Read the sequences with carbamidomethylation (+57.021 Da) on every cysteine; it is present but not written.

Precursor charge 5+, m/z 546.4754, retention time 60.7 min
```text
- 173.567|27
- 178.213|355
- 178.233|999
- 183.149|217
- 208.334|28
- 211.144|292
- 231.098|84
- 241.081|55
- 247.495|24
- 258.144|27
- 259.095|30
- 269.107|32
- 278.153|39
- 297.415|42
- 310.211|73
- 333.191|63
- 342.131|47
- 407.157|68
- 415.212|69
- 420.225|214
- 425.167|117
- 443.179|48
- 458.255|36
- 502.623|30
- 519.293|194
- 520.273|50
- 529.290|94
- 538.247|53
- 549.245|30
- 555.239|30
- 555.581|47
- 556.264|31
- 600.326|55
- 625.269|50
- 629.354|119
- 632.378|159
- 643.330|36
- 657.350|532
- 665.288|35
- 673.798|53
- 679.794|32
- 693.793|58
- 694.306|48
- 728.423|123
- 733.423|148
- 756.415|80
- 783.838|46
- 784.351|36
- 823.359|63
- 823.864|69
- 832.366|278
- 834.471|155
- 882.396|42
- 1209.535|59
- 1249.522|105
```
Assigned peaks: 278.153 -> y2, 310.211 -> internal VPL, 415.212 -> y3, 458.255 -> b4, 529.290 -> b5, 555.239 -> y14^3, 600.326 -> b6, 629.354 -> a7, 643.330 -> y5, 657.350 -> b7, 665.288 -> y11-NH3^2, 673.798 -> y11^2, 728.423 -> a8, 756.415 -> b8, 783.838 -> y13^2, 823.359 -> y14-H2O^2, 823.864 -> y14-NH3^2, 832.366 -> y14^2, 1209.535 -> y10
ID: RIMGAAGVPLVPGYHGHEQDIDHMK (very strong)
Formula: C119H186N36O34S2
Calculated mass: 2727.3374 Da
Precursor error: +1.2 ppm
Intensity explained: 32%
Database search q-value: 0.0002
Probably mixed in: EETTLVSWK (2+), giving 333.191 -> y2, 420.225 -> y3, 519.293 -> y4, 632.378 -> y5, 733.423 -> y6, 834.471 -> y7

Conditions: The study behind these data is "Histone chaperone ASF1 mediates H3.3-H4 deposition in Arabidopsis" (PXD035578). The sample material stems from Arabidopsis thaliana. Experimental condition: strain: Col-0; method: IP-MS, 140 min gradient, Orbitrap. Digestion of the proteins employed trypsin. Tandem mass spectra were obtained by HCD.